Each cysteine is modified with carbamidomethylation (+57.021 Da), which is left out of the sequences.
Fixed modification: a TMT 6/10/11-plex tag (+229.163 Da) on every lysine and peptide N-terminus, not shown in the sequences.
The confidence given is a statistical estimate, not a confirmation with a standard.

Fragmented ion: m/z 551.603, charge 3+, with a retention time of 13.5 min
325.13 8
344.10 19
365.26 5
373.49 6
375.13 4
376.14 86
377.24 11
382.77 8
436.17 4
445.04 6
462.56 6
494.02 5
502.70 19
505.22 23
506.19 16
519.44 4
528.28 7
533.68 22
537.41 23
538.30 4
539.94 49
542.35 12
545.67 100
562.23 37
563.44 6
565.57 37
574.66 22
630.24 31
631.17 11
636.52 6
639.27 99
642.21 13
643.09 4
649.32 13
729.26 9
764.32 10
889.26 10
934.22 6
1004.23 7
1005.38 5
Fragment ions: y4^2+ at 325.13; b1 at 344.10; b5^2+ at 365.26; y1 at 376.14; y1 13C at 377.24; y5^2+ at 382.77; b6-H2O^2+ at 436.17; b6^2+ at 445.04; y6^2+ at 462.56; b7^2+ at 502.70; y2 at 505.22; b3 at 528.28; b8-H2O^2+ at 537.41; prec-H2O^3+ at 545.67; y3 at 562.23; b9-H2O^2+ at 565.57; b9^2+ at 574.66; b10-H2O^2+ at 630.24; b10^2+ at 639.27; b4 at 642.21; b4 13C at 643.09; y4 at 649.32; b5 at 729.26; y5 at 764.32; b6 at 889.26; b7 at 1004.23; b7 13C at 1005.38
Peptide call: NPSNSCDSGEK
Confidence: 99%
Molecular formula: C60[13C]8H111N17[15N]2O26S
Calculated monoisotopic mass: 1651.7877 Da
Backbone bonds with an ion: 9 of 10
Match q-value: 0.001
Protein match: Nonsense-mediated mRNA decay factor SMG7 (Smg7, Q5RJH6)
Residues: 531-541
Precursor neutral mass: 1651.787 Da

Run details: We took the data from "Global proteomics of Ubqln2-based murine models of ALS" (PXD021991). The study covers Homo sapiens and Mus musculus. The study asks how loss or mutation of the proteasome shuttle UBQLN2, linked to familial ALS/FTD, changes the proteome of mouse neural tissue. This dataset is one TMT10-plex of hippocampus from Ubqln2 knockout and wild-type littermate male mice. It was split into 12 high-pH reversed-phase fractions, each analysed by SPS-MS3. Sample details: material: hippocampus; tmt channels: Ubqln2 knockout and wild type littermates mixed; method: TMT10-plex SPS-MS3, Orbitrap Fusion; fraction: 8. Digestion protease: trypsin. The peptide ions were fragmented by CID. Expect fragment mass errors of up to 0.5 m/z.